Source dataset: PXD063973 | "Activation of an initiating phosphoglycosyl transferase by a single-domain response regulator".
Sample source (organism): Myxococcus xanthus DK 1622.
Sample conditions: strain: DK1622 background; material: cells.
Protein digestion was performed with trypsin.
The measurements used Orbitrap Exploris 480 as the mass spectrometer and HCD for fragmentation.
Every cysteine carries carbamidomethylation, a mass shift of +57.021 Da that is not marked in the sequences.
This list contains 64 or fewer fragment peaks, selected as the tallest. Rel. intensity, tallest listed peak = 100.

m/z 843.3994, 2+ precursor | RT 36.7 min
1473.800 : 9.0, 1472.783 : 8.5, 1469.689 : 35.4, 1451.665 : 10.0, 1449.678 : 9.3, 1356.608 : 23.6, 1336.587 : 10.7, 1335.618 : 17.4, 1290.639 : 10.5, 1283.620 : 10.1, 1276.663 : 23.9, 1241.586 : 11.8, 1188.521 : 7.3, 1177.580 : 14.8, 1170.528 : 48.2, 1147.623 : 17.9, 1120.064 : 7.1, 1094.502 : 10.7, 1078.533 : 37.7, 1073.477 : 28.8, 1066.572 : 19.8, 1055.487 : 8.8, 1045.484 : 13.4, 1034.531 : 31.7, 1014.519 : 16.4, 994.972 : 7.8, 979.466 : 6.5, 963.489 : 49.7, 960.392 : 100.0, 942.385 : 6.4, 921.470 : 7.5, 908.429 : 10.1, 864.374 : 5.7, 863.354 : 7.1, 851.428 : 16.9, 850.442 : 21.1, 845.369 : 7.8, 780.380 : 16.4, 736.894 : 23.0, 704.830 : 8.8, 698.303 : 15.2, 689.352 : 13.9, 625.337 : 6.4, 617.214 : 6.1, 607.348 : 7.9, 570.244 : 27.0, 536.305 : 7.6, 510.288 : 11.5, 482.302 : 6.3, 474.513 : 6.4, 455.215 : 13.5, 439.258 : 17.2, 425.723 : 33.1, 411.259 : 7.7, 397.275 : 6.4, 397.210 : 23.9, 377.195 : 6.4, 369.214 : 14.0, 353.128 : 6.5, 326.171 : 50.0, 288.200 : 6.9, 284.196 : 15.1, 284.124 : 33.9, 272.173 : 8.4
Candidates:
  DAPLPLDEDQFDIPT | 99%
Mods: none; Theoretical neutral mass: 1684.7832 Da; Error: +0.6 ppm; Matched intensity: 17%; Cleavages seen: 8 of 14; Organism: Myxococcus xanthus; Measured neutral mass: 1684.784 Da; Residues whose order the peaks leave open: D1-P3, P5-L6, D7-E8, D9-Q10, P14-T15
Assignments: 1469.689: b(13); 284.124: b(3); 397.210: b(4); 1356.608: b(12); 851.428: b(8); 369.214: a(4); 1241.586: b(11); 1094.502: b(10); 1451.665: b(13)-H2O; 607.348: b(6)